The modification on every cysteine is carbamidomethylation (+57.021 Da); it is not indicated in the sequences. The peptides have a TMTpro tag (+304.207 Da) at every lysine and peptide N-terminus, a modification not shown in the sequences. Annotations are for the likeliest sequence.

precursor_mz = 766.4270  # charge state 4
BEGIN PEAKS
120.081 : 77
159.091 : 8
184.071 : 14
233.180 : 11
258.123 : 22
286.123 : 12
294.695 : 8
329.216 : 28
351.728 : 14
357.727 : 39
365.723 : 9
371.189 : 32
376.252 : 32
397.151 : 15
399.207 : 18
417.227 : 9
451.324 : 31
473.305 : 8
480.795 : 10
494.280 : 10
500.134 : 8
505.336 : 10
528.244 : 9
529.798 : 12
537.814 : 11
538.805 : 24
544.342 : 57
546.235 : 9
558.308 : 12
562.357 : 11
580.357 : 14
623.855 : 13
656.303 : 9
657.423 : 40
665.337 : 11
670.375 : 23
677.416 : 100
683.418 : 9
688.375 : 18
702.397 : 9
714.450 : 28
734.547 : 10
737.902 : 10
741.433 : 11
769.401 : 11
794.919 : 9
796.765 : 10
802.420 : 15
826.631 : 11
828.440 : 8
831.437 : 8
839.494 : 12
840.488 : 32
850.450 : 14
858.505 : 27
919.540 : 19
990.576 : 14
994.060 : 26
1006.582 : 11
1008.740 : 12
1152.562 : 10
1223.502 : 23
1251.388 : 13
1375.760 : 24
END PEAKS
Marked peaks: [(120.081, "F immonium"), (159.091, "W immonium"), (258.123, "int. WA"), (286.123, "int. PMG"), (376.252, "b1+"), (399.207, "int. PMGL"), (451.324, "y1+"), (473.305, "b2+"), (544.342, "b3+"), (562.357, "y2-H2O+"), (580.357, "y2+"), (657.423, "b4+"), (677.416, "y3+"), (714.450, "b5+"), (840.488, "b7-H2O+"), (858.505, "b7+"), (919.540, "y5+"), (990.576, "y6+"), (994.060, "y15++"), (1375.760, "b12+")]
Plausible peptides: {"APALGGSFAGLEPMGLLWALEPEK": 0.99}
Formula: C130[13C]14H226N28[15N]4O38S
Intensity explained: 51%
Measured neutral mass: 3061.679 Da
Stretches of unproven order: G6-S7, F8-A9, G10-E12, P13-W18, L20-E21

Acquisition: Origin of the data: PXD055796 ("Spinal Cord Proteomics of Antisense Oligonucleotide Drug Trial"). Source organism: Homo sapiens. Sample details: run type: fraction series; material: spinal cord tissue; extract: high-pH reversed-phase peptide fraction; fraction: 24. Enzymatic digestion was performed using trypsin. Instrument: Orbitrap Astral (fragmentation by HCD).